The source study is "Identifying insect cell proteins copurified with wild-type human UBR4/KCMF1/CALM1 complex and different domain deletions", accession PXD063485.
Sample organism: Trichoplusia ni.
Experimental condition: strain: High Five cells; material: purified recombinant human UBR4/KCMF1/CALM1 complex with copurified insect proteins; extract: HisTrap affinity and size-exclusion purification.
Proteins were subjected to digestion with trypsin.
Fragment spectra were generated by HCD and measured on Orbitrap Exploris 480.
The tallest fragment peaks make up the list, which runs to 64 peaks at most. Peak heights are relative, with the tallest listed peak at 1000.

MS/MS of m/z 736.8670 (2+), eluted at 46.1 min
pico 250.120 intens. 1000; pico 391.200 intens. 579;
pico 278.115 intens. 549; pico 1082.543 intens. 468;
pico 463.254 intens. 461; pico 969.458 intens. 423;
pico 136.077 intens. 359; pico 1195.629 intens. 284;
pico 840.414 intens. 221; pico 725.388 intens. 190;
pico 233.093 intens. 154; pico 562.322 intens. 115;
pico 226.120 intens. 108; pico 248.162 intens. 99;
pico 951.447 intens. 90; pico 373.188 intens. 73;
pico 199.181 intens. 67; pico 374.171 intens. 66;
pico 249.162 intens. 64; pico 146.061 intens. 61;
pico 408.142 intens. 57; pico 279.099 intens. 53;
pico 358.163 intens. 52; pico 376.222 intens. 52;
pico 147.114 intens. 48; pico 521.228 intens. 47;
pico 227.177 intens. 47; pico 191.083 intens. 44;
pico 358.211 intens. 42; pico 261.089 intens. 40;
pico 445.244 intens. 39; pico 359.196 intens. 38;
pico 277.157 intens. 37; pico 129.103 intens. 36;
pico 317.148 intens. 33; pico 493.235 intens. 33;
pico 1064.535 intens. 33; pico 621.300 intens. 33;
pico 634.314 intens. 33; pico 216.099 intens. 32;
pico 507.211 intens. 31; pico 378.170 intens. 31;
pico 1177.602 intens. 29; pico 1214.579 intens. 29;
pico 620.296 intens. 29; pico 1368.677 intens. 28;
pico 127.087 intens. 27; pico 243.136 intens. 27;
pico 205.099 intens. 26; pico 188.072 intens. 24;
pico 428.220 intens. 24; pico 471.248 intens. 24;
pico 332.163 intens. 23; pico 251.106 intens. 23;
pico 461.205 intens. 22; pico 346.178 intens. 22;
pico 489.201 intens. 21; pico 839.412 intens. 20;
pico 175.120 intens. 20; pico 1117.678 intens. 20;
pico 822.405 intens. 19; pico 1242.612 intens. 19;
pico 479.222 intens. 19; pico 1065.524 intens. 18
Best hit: NYLLEDYVSQTK, high
Modified residues: none; Monoisotopic mass: 1471.7195 Da; Precursor mass error: -0.0 ppm; Share of listed intensity explained: 87%; Residues whose order the peaks leave open: N1-Y2
Peaks accounted for:
pico 250.120 intens. 1000 <a(2)>; pico 391.200 intens. 579 <b(3)>;
pico 278.115 intens. 549 <b(2)>; pico 1082.543 intens. 468 <y(9)>;
pico 463.254 intens. 461 <y(4)>; pico 969.458 intens. 423 <y(8)>;
pico 136.077 intens. 359 <immonium Y>; pico 1195.629 intens. 284 <y(10)>;
pico 840.414 intens. 221 <y(7)>; pico 725.388 intens. 190 <y(6)>;
pico 233.093 intens. 154 <unknown>; pico 562.322 intens. 115 <y(5)>;
pico 226.120 intens. 108 <unknown>; pico 248.162 intens. 99 <y(2)>;
pico 951.447 intens. 90 <y(8)-H2O>; pico 373.188 intens. 73 <b(3)-H2O>;
pico 199.181 intens. 67 <internal-LL-CO>; pico 374.171 intens. 66 <b(3)-NH3>;
pico 249.162 intens. 64 <internal-YL-CO>; pico 146.061 intens. 61 <unknown>;
pico 408.142 intens. 57 <internal-EDY>; pico 279.099 intens. 53 <internal-DY>;
pico 358.163 intens. 52 <internal-LED>; pico 376.222 intens. 52 <y(3)>;
pico 147.114 intens. 48 <y(1)>; pico 521.228 intens. 47 <internal-LEDY>;
pico 227.177 intens. 47 <internal-LL>; pico 191.083 intens. 44 <unknown>;
pico 358.211 intens. 42 <y(3)-H2O>; pico 261.089 intens. 40 <b(2)-NH3>;
pico 445.244 intens. 39 <y(4)-H2O>; pico 359.196 intens. 38 <y(3)-NH3>;
pico 277.157 intens. 37 <internal-YL>; pico 129.103 intens. 36 <y(1)-H2O>;
pico 317.148 intens. 33 <internal-SQT>; pico 493.235 intens. 33 <unknown>;
pico 1064.535 intens. 33 <y(9)-H2O>; pico 621.300 intens. 33 <unknown>;
pico 634.314 intens. 33 <unknown>; pico 216.099 intens. 32 <internal-SQ>;
pico 507.211 intens. 31 <internal-EDYV>; pico 378.170 intens. 31 <internal-DYV>;
pico 1177.602 intens. 29 <unknown>; pico 1214.579 intens. 29 <unknown>;
pico 620.296 intens. 29 <unknown>; pico 1368.677 intens. 28 <unknown>;
pico 127.087 intens. 27 <unknown>; pico 243.136 intens. 27 <internal-LE>;
pico 205.099 intens. 26 <unknown>; pico 188.072 intens. 24 <unknown>;
pico 428.220 intens. 24 <unknown>; pico 471.248 intens. 24 <internal-LLED>;
pico 332.163 intens. 23 <unknown>; pico 251.106 intens. 23 <internal-DY-CO>;
pico 461.205 intens. 22 <unknown>; pico 346.178 intens. 22 <unknown>;
pico 489.201 intens. 21 <unknown>; pico 839.412 intens. 20 <unknown>;
pico 175.120 intens. 20 <unknown>; pico 1117.678 intens. 20 <unknown>;
pico 822.405 intens. 19 <y(7)-H2O>; pico 1242.612 intens. 19 <unknown>;
pico 479.222 intens. 19 <unknown>; pico 1065.524 intens. 18 <y(9)-NH3>